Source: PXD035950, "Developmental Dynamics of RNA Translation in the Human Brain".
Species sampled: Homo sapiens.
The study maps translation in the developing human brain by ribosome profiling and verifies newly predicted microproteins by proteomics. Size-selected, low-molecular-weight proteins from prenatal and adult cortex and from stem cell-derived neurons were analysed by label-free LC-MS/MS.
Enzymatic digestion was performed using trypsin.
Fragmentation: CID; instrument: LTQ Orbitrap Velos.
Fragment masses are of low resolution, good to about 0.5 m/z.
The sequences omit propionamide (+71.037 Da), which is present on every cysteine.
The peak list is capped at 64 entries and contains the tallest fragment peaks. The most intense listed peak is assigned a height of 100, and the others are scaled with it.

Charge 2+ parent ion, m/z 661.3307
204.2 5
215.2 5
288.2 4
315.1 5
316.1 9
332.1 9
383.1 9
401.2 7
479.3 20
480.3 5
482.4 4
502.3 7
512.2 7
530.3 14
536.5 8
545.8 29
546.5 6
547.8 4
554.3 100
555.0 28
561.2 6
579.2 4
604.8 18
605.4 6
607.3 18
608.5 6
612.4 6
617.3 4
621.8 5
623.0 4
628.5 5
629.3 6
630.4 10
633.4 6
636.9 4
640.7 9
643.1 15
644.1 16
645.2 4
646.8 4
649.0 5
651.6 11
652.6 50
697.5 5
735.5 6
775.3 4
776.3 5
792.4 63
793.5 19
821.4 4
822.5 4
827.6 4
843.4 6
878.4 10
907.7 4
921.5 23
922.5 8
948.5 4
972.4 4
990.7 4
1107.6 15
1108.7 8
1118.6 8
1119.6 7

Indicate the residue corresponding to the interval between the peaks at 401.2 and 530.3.
The residue mass of glutamate (E) is 129.0, which matches the gap of 129.1.

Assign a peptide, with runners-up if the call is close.
- LTWEGQQFQGK (prob. 99%)

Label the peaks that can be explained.
204.2 is y2 | 215.2 is b2 | 332.1 is y3 | 383.1 is b3-H2O | 401.2 is b3 | 479.3 is y4 | 480.3 is y4 iso1 | 502.3 is a4 | 512.2 is b4-H2O | 530.3 is b4 | 554.3 is y9²⁺ | 604.8 is y10²⁺ | 607.3 is y5 | 608.5 is y5 iso1 | 652.6 is precursor-H2O²⁺ | 735.5 is y6 | 775.3 is y7-NH3 | 792.4 is y7 | 793.5 is y7 iso1 | 843.4 is b7 | 921.5 is y8 | 922.5 is y8 iso1 | 972.4 is b8-H2O | 1107.6 is y9 | 1108.7 is y9 iso1 | 1118.6 is b9 | 1119.6 is b9 iso1

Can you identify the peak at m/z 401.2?
m/z 401.2 is labelled b3, which refers to the first 3 residues (LTW), charge 1+.

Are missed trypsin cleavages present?
No site was missed.

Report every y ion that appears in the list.
y2, y3, y4, y5, y6, y7, y8, y9 and y10.

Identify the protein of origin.
Nuclear transport factor 2 (NUTF2, P61970), residues 39 to 49.